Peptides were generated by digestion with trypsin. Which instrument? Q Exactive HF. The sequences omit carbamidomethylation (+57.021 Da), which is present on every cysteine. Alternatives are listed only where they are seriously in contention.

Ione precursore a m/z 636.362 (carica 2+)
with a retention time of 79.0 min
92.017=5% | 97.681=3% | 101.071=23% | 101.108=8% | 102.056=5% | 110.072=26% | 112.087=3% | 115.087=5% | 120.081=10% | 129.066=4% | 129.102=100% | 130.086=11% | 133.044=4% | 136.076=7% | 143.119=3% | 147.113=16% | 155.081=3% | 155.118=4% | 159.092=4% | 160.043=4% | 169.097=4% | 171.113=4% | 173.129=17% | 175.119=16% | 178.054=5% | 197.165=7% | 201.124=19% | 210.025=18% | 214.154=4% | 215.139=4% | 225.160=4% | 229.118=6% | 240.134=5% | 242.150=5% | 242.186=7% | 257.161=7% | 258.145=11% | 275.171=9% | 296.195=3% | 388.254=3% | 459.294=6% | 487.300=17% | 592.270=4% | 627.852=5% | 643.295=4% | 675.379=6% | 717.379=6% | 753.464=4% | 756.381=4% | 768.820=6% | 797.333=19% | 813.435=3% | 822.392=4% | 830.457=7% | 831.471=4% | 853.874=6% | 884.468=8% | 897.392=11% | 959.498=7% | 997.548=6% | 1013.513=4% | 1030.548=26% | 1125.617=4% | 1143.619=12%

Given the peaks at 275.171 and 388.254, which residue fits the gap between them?
A difference of 113.083 is observed; it matches leucine or isoleucine (L/I), residue mass 113.084.

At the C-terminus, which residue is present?
K = lysine.

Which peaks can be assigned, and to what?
{"101.071": "Q immonium", "101.108": "K immonium", "102.056": "E immonium", "112.087": "R-17 immonium", "129.102": "y1-18", "130.086": "y1-17", "147.113": "y1", "257.161": "y2-18", "258.145": "y2-17", "275.171": "y2", "388.254": "y3", "459.294": "y4", "627.852": "prec-17^2+", "717.379": "y6", "813.435": "b6", "884.468": "b7", "959.498": "y8", "997.548": "b8", "1125.617": "b9"}

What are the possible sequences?
RRLEEEALQK
Assignment confidence: strong
Next best: n/a

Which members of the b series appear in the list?
b6, b7, b8 and b9.

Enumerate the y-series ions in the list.
y1, y2, y3, y4, y6 and y8.